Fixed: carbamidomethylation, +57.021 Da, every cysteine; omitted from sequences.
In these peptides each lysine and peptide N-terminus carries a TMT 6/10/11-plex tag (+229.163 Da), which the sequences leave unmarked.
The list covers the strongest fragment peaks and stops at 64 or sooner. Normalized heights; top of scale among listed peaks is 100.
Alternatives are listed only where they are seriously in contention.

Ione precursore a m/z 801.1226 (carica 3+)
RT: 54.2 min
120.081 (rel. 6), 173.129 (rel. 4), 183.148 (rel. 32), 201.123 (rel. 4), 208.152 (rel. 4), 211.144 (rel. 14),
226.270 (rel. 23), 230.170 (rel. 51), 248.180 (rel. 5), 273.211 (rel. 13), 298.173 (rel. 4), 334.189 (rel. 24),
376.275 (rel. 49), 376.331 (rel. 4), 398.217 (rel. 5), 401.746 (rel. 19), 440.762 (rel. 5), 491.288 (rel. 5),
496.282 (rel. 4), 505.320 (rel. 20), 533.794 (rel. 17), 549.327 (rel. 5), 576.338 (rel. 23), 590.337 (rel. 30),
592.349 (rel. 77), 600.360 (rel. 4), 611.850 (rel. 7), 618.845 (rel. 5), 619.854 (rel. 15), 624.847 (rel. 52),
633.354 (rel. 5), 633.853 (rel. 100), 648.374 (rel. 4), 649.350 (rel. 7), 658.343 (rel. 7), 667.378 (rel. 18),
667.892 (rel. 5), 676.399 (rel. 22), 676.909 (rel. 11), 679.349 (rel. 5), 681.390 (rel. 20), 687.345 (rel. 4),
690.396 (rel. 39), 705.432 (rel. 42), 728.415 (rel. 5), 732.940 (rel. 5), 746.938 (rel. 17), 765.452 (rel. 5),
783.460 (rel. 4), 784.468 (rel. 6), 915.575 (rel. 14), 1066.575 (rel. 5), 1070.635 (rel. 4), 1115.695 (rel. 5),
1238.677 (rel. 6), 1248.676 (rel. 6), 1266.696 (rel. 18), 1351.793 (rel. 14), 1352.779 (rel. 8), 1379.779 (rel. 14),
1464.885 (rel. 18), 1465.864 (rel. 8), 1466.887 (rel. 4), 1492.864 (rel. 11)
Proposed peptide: IM[+15.9949]PIQHTLSVQSASSTVK (40%); or TSFDKNRFQNISEK (5%); or anything else (55%)
Measured neutral mass: 2400.346 Da
Assignments (top candidate): 230.170 = cleaved tag, 376.275 = y1, 533.794 = b7(2+), 590.337 = b8(2+), 611.850 = y10(2+), 624.847 = b9-18(2+), 633.853 = b9(2+), 1066.575 = b7, 1248.676 = b9-18, 1266.696 = b9

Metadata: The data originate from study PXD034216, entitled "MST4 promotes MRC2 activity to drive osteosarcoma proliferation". Sample organism: Homo sapiens. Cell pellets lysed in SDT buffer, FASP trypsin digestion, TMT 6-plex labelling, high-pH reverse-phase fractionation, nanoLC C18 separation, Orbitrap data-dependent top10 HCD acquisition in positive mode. Sample details: strain: SaOS-2; material: osteosarcoma cells; tmt mix: MST4 overexpression and empty vector control, three replicates each. Protease: trypsin. Fragmentation by HCD; spectra measured on Orbitrap Fusion.